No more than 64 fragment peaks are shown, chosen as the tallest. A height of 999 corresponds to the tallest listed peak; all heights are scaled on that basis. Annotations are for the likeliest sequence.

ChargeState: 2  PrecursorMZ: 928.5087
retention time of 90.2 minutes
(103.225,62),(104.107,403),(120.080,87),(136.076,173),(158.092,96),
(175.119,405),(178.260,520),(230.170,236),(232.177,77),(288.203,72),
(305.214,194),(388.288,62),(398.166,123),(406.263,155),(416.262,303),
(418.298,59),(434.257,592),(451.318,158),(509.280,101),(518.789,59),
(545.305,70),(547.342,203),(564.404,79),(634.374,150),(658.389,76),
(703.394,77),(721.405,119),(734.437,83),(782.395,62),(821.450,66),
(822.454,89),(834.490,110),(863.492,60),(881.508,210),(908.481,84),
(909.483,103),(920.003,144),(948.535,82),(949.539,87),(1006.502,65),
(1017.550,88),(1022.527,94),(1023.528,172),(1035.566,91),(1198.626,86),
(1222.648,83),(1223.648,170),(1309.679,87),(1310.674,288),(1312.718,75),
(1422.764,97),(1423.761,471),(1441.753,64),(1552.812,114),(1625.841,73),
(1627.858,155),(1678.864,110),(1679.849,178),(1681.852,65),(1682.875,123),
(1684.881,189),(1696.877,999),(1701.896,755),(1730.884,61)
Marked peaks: [(434.26, "b1"), (175.12, "y1"), (416.26, "y3"), (547.34, "b2"), (305.21, "whole tag"), (136.08, "Y immonium"), (406.26, "a1"), (634.37, "b3"), (920.00, "precursor-NH3^2"), (721.41, "b4"), (834.49, "b5"), (1422.76, "y12"), (158.09, "y1-NH3"), (1022.53, "y8"), (1035.57, "b7"), (1017.55, "b7-H2O"), (949.54, "b6 iso1"), (1309.68, "y11"), (1198.63, "b8"), (908.48, "y7"), (1222.65, "y10"), (948.54, "b6"), (703.39, "b4-H2O"), (658.39, "y5"), (288.20, "y2"), (545.31, "y4"), (821.45, "y6")]
ID: (tmtpro)-ELSSLNSYLEQLR
ID confidence: near certain
Could also be: -
Chemical formula: C75[13C]7H135N19[15N]2O27
Precursor mass error: +0.9 ppm
Backbone bonds with an ion: 12 of 12
Protein: Tripartite motif-containing protein 72 (Trim72, Q1XH17)
Residues: 208-220
Measured neutral mass: 1855.003 Da
Residues whose order the peaks leave open: none

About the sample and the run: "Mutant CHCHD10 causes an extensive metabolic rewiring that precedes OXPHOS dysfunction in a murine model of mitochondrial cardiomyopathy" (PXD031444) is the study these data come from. Sample: Mus musculus. Recorded for this sample: material: heart. Protease used: trypsin. The mass spectrometer used was Orbitrap Fusion Lumos, with HCD as the fragmentation method.